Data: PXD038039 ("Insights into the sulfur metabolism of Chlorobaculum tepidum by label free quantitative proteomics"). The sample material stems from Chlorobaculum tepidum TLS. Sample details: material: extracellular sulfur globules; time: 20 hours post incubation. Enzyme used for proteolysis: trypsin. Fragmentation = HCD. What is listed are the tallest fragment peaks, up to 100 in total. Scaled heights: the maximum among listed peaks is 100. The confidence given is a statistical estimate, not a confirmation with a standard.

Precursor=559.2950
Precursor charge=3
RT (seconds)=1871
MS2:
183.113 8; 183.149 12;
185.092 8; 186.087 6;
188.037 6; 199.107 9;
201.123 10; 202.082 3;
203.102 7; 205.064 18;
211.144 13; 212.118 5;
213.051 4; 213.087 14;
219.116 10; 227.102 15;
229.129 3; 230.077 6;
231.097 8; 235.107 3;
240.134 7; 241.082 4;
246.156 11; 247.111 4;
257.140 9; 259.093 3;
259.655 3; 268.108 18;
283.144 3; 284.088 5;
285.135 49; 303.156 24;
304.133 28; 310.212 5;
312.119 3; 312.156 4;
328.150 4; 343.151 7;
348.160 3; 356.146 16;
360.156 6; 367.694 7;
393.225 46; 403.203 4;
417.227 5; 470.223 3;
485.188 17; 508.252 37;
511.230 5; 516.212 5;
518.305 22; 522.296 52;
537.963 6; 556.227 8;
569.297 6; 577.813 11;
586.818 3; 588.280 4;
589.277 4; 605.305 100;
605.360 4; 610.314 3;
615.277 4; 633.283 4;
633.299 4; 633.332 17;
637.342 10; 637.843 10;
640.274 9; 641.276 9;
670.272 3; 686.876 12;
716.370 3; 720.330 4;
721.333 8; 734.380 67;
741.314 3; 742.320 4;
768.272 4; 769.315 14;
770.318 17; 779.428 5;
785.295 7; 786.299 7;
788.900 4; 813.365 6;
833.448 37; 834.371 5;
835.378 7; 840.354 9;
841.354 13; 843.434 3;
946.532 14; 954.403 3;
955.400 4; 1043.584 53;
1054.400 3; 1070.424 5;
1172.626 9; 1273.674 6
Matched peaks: 734.38 is y6; 1043.58 is y9; 522.30 is y9²⁺; 833.45 is y7; 304.13 is b3; 518.31 is y4; 633.33 is y5; 946.53 is y8; 686.88 is y12²⁺; 577.81 is y10-H2O²⁺; 637.84 is y11²⁺ isotope; 637.34 is y11²⁺; 1172.63 is y10; 240.13 is b3-CH4SO; 367.69 is y6²⁺; 537.96 is precursor-CH4SO³⁺; 1273.67 is y11; 569.30 is b6-CH4SO; 417.23 is y7²⁺; 779.43 is b8-CH4SO; 310.21 is int PLV; 788.90 is y14²⁺; 328.15 is int TEP; 403.20 is b4; 615.28 is b6-H2O; 716.37 is y6-H2O; 259.66 is y4²⁺; 348.16 is int M[Oxidation]VT; 843.43 is b8; 586.82 is y10²⁺
Suggested sequence: VGM[Oxidation]VTEPLVTDSQKR, probability 0.99
Modifications: oxidation on M3; Formula: C70H122N20O25S; Intensity explained: 37%; Backbone bonds with an ion: 10 of 14; Protein match: ExbD/TolR family protein (CT0634, Q8KEQ2); Position in protein: 125-139; Protein's organism: Chlorobaculum tepidum; Neutral mass: 1674.863 Da; Residues the ladder does not order: G2-M3, S12-R15
Another precursor seems to contribute: FHPEEEANDPDFAR (3+), giving 246.16 is y2; 285.14 is b2; 393.23 is y3; 508.25 is y4; 511.23 is b4; 605.31 is y5; 640.27 is b5; 720.33 is y6; 769.32 is b6; 834.37 is y7; 840.35 is b7